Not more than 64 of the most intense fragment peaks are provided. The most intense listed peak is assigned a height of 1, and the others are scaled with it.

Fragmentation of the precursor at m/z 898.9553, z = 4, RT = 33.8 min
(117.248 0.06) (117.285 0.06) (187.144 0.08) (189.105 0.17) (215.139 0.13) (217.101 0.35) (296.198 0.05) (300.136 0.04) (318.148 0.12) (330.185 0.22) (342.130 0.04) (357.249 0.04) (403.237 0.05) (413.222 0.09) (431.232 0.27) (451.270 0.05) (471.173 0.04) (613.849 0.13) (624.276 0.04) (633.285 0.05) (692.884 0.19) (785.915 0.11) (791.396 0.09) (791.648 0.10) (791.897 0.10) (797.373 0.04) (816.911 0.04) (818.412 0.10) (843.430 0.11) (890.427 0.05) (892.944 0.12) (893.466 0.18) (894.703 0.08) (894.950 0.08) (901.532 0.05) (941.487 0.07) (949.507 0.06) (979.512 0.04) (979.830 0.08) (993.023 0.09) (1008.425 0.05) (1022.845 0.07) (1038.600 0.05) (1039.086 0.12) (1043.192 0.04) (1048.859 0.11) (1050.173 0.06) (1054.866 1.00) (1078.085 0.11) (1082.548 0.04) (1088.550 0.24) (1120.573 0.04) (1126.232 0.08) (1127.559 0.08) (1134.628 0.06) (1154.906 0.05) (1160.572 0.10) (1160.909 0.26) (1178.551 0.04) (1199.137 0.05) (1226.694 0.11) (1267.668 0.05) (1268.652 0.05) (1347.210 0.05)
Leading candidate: ICLTPEDEGTHELGLSIVDADGTPLDKERMPIK
ID confidence: 0.99
Modifications: none
Intensity explained: 69%
Backbone bonds with an ion: 16 of 32
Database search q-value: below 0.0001
Species: Akkermansia muciniphila
Order not shown by the fragments: P5-T10, G14-L15, I17-V18, A20-D21, G22-T23, P24-D26, K27-M30, P31-K33
Peaks accounted for:
(117.248 0.06)[none] (117.285 0.06)[none] (187.144 0.08)[int(LT-CO)] (189.105 0.17)[a2] (215.139 0.13)[int(LT)] (217.101 0.35)[b2] (296.198 0.05)[none] (300.136 0.04)[int(CLT-H2O)] (318.148 0.12)[int(CLT)] (330.185 0.22)[b3] (342.130 0.04)[int(PED)] (357.249 0.04)[y3] (403.237 0.05)[a4] (413.222 0.09)[b4-H2O] (431.232 0.27)[b4] (451.270 0.05)[y7++] (471.173 0.04)[int(PEDE)] (613.849 0.13)[y10++] (624.276 0.04)[none] (633.285 0.05)[none] (692.884 0.19)[y12++] (785.915 0.11)[y14++] (791.396 0.09)[none] (791.648 0.10)[none] (791.897 0.10)[none] (797.373 0.04)[none] (816.911 0.04)[none] (818.412 0.10)[none] (843.430 0.11)[y15++] (890.427 0.05)[none] (892.944 0.12)[none] (893.466 0.18)[none] (894.703 0.08)[precursor-NH3++++] (894.950 0.08)[precursor-NH3++++ isotope] (901.532 0.05)[y7] (941.487 0.07)[none] (949.507 0.06)[y17++] (979.512 0.04)[none] (979.830 0.08)[none] (993.023 0.09)[y18++] (1008.425 0.05)[none] (1022.845 0.07)[none] (1038.600 0.05)[none] (1039.086 0.12)[none] (1043.192 0.04)[none] (1048.859 0.11)[none] (1050.173 0.06)[none] (1054.866 1.00)[y29+++] (1078.085 0.11)[y20++] (1082.548 0.04)[none] (1088.550 0.24)[y30+++] (1120.573 0.04)[none] (1126.232 0.08)[y31+++] (1127.559 0.08)[none] (1134.628 0.06)[y21++] (1154.906 0.05)[none] (1160.572 0.10)[y32+++] (1160.909 0.26)[y32+++ isotope] (1178.551 0.04)[none] (1199.137 0.05)[y22++] (1226.694 0.11)[y10] (1267.668 0.05)[y23++] (1268.652 0.05)[none] (1347.210 0.05)[none]

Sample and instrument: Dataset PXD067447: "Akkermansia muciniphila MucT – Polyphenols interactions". Species: Akkermansia muciniphila ATCC BAA-835. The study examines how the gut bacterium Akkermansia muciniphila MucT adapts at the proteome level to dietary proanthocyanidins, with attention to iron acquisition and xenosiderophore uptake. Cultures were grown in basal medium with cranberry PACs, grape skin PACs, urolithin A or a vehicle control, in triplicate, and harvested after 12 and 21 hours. Sample conditions: strain: MucT (ATCC BAA-835); material: cells; medium: basal medium; treatment: vehicle control; time: 21 h. Proteolytic enzyme: trypsin. Tandem mass spectra were obtained on Orbitrap Exploris 480 by means of HCD fragmentation.